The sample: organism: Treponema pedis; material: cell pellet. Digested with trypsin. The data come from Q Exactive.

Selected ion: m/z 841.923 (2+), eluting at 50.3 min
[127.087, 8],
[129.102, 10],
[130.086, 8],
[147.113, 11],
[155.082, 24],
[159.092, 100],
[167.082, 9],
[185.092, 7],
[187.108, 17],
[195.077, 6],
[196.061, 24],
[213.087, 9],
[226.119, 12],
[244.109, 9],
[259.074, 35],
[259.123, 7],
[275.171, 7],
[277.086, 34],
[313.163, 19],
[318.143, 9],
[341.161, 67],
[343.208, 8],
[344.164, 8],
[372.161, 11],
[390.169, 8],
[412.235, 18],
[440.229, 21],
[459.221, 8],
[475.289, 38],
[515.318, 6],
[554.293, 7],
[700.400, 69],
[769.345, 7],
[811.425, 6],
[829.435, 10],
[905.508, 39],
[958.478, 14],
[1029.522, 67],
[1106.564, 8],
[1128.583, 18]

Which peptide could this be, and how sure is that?
DVPGWVAEEPQSLQK
Probability: 0.99

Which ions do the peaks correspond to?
{"imm. W": 159.092, "y6+": 700.400, "int(PGW)": 341.161, "y9+": 1029.522, "y4+": 475.289, "int(PG)": 155.082, "int(VPGW)": 440.229, "y10+": 1128.583, "a2+": 187.108, "y8+": 958.478, "int(PQ)": 226.119, "y1+": 147.113, "y7+": 829.435, "y1-H2O+": 129.102, "int(GW)": 244.109, "int(PG-CO)": 127.087, "y1-NH3+": 130.086, "int(PQSLQ)": 554.293, "y2+": 275.171, "y7-H2O+": 811.425}